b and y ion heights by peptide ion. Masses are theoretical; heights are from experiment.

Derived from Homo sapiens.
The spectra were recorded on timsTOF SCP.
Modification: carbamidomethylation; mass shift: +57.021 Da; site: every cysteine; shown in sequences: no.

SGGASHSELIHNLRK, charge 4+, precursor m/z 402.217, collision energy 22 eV
334.204	712	y5++
416.298	329	y3
497.210	356	b6
538.760	999	b11++
667.400	465	y5
780.484	616	y6
1109.643	684	y9

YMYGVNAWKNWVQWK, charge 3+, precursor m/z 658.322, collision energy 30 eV
295.111	637	b2
333.192	912	y2
461.251	237	y3
623.330	999	y9++
680.352	599	y10++
758.396	762	y12++
905.448	699	y14++
988.536	112	y7

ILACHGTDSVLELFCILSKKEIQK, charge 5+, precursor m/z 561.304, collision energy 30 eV
388.255	443	y3
434.703	783	b8++
478.219	840	b9++
517.298	488	y4
543.848	556	y9++
623.863	726	y10++
645.393	659	y5
697.397	931	y11++
753.939	500	y12++
773.488	431	y6
818.461	999	y13++
860.520	477	y7
875.003	443	y14++
973.604	443	y8
1054.499	284	b10

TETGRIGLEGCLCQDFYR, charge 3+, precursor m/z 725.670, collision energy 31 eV
231.098	791	b2
338.182	75	y2
358.190	724	b7++
389.167	533	b4
444.687	549	y6++
479.254	491	b9++
485.251	958	y3
501.229	575	y7++
507.764	691	b10++
545.268	308	b5
581.244	508	y8++
587.780	999	b11++
600.278	658	y4
609.755	824	y9++
644.322	358	b12++
658.352	425	b6
674.276	583	y10++
715.373	425	b7
724.337	508	b13++
728.336	583	y5
828.457	375	b8
888.367	450	y6
919.414	425	b16++
922.433	458	y15++
957.500	166	b9
972.956	425	y16++
1001.451	500	y7
1014.521	400	b10
1218.503	483	y9

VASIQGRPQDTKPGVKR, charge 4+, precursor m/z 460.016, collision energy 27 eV
278.682	543	y5++
393.253	807	y7++
459.304	959	y4
556.309	751	b6
556.357	911	y5
563.322	743	y10++
669.884	839	y12++
733.913	999	y13++
785.499	551	y7

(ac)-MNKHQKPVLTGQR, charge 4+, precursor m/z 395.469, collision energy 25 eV
231.127	500	y4++
303.178	257	y2
337.203	529	y6++
360.199	791	y3
405.208	460	b6++
461.247	999	y4
503.269	223	b8++
553.255	262	b4
574.331	109	y5
673.399	208	y6
681.314	391	b5
770.452	114	y7
809.409	297	b6

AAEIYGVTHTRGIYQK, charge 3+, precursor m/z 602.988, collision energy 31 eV
272.124	874	b3
385.208	494	b4
438.235	232	y3
501.778	416	y8++
522.261	660	b10++
548.271	256	b5
552.301	719	y9++
601.836	458	y10++
605.293	369	b6
608.340	315	y5
628.823	476	b12++
630.346	488	y11++
711.878	999	y12++
764.441	202	y6
768.420	547	y13++
805.409	65	b8
832.941	690	y14++
865.489	131	y7
868.460	196	y15++
1002.548	315	y8
1103.596	399	y9

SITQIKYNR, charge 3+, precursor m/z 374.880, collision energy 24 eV
289.162	574	y2
452.225	988	y3
461.759	999	y7++
518.301	542	y8++
580.320	659	y4
693.404	489	y5
821.463	489	y6

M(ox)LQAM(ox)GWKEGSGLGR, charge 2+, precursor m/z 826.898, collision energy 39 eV
389.185	316	b3
460.222	658	b4
489.278	999	y5
546.299	569	y6
607.258	443	b5
664.279	519	b6
675.342	139	y7
803.437	607	y8
1046.538	417	y10

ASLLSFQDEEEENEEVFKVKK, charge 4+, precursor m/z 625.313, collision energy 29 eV
272.160	593	b3
275.208	465	y2
325.223	821	y5++
374.276	970	y3
374.758	109	y6++
385.245	673	b4
439.279	514	y7++
472.277	435	b5
502.371	999	y4
503.800	445	y8++
560.822	791	y9++
619.345	495	b6
625.343	742	y10++
649.440	583	y5
689.864	930	y11++
748.508	435	y6
754.386	841	y12++
818.907	613	y13++
876.420	583	y14++
877.551	465	y7
940.450	257	y15++
1006.593	514	y8
1120.516	376	b10

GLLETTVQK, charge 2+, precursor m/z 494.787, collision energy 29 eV
275.171	464	y2
374.240	683	y3
413.239	570	b4
475.287	999	y4
576.335	911	y5
705.378	754	y6
818.462	464	y7

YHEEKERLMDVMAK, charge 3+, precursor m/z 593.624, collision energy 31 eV
218.150	305	y2
301.130	577	b2
349.190	475	y3
430.172	187	b3
448.259	619	y4
482.259	53	y8++
486.730	224	b7++
543.272	310	b8++
546.781	630	y9++
559.215	342	b4
563.286	176	y5
610.828	657	y10++
666.306	732	b10++
675.349	283	y11++
687.310	112	b5
694.326	144	y6
715.840	812	b11++
739.871	999	y12++
781.361	475	b12++
807.410	251	y7
808.400	406	y13++
816.879	422	b13++
1092.554	176	y9

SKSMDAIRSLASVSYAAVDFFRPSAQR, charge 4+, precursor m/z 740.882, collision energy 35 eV
216.134	451	b2
303.166	503	b3
504.772	999	y8++
558.299	225	y5
562.286	593	y9++
580.808	668	b11++
611.820	759	y10++
620.271	518	b6
624.324	511	b12++
682.857	300	y12++
807.905	556	y14++
857.439	473	y15++
900.955	330	y16++
936.474	233	y17++
976.991	270	b19++
1008.537	323	y8
1089.572	556	b10

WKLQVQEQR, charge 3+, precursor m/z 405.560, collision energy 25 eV
280.643	691	y4++
303.178	588	y2
315.182	224	b2
328.200	765	b5++
394.206	999	y6++
428.266	579	b3
432.220	896	y3
514.796	588	y8++
560.279	999	y4
655.393	691	b5
659.347	906	y5
787.406	486	y6
900.490	364	y7